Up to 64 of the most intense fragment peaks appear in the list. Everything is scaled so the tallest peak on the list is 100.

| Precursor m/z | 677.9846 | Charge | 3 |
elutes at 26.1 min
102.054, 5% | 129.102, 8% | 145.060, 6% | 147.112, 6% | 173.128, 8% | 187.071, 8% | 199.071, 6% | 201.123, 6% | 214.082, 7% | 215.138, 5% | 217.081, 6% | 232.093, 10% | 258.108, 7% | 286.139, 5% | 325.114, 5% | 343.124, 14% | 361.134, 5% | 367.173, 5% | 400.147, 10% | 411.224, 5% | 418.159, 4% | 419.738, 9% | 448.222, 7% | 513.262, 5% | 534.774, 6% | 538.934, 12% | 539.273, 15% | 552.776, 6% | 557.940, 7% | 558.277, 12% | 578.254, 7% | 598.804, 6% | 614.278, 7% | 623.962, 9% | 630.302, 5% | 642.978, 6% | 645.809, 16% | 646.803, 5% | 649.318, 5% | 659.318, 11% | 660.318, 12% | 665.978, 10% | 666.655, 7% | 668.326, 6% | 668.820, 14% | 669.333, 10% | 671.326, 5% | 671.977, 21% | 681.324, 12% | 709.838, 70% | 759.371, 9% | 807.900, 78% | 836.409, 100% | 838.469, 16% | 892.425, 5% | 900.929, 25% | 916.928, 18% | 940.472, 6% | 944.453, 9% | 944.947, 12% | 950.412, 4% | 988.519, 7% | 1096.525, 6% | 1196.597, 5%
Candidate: SGSEGPVGAGEGDRMEGIGAAK
P(correct): 90%
Modifications: none; Chemical formula: C81H134N26O33S; Calculated mass: 2030.9327 Da; Mass error: -0.4 ppm; Share of listed intensity explained: 63%; Backbone bonds with an ion: 10 of 21; Neutral mass: 2030.932 Da
Fragment annotation: y1 (147.112), y11^2+ (552.776), y13^2+ (645.809), y14^2+ (681.324), y15^2+ (709.838), y16^2+ (759.371), y17^2+ (807.900), y18^2+ (836.409), y19^2+ (900.929), y20^2+ (944.453), b2 (145.060), b3 (232.093), b4 (361.134), b5 (418.159), b7 (614.278), y1-H2O (129.102), y2-NH3 (201.123), y19-NH3^2+ (892.425), b3-H2O (214.082), b4-H2O (343.124), b5-H2O (400.147), parent-H2O^3+ (671.977), int. EG (187.071), int. SE-H2O (199.071), int. SE (217.081), int. AGE (258.108), E immonium (102.054), y20^2+ iso1 (944.947)

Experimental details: The sample: run type: standard. The fragmentation method was HCD. Origin: chemical peptide synthesis.